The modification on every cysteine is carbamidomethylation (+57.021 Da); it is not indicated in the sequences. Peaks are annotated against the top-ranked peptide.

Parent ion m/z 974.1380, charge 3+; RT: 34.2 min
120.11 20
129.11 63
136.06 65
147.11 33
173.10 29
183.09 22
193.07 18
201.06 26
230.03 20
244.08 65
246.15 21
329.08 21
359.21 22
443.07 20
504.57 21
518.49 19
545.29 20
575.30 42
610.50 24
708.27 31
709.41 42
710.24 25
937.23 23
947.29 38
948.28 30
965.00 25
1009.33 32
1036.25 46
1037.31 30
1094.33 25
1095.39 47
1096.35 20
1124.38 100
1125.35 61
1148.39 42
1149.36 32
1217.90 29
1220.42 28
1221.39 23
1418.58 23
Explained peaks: y1 +K at 147.11, y2 +V at 246.15, y3 +L at 359.21, y4 +W at 545.29, y5 +Y at 708.27, y8 +GED at 1009.33, y9 +N[Deamidated] at 1124.38, b2 +ND at 230.03, b3 +V at 329.08, b9 at 937.23, b10 +V at 1036.25, b10²⁺ at 518.49, b11²⁺ +L at 575.30, b12 +A at 1220.42, b19-H2O²⁺ at 947.29, immonium Y at 136.06, b10 iso1 at 1037.31, y9 iso1 at 1125.35, b12 iso1 at 1221.39
Plausible peptides:
1) NDVDGLDHAVLAVGYGSIN[Deamidated]GEDYWLVK, probability 0.95
Chemical formula: C131H194N32O44
Theoretical neutral mass: 2919.3927 Da
Error: -0.2 ppm
Explained intensity: 51%
Backbone bonds with an ion: 13 of 26
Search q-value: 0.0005
Protein match: 26-29kD-proteinase (CtsK1, Q9V3U6)
Taxon: Drosophila melanogaster
Order not shown by the fragments: N1-D2, D4-A9, V13-I18, G20-D22

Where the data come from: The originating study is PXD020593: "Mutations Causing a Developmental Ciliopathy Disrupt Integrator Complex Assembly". The study covers Drosophila melanogaster and Homo sapiens. Recorded for this sample: strain: S2. Protein cleavage by trypsin. Mass spectrometer used: Orbitrap Fusion. Fragments were measured at unit resolution, so match them within 0.5 m/z.